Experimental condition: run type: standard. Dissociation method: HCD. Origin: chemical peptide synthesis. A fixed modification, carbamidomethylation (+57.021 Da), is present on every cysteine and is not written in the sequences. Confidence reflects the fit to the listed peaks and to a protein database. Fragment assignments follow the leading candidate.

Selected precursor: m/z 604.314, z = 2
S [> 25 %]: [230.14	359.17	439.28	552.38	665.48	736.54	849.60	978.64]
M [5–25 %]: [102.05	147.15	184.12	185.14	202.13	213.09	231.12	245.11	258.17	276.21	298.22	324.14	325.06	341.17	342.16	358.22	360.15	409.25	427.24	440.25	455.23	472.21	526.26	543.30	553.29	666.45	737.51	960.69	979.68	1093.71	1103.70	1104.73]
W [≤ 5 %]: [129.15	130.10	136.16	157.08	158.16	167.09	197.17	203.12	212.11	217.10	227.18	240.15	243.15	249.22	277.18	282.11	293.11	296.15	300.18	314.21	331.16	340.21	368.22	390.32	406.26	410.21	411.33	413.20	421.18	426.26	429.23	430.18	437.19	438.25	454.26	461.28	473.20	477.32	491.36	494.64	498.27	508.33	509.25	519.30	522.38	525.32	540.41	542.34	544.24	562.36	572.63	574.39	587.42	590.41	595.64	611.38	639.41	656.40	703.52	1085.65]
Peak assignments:
472.21	b4
Matches:
  NDELALLYEK (confidence 60%)
  none of these (confidence 40%)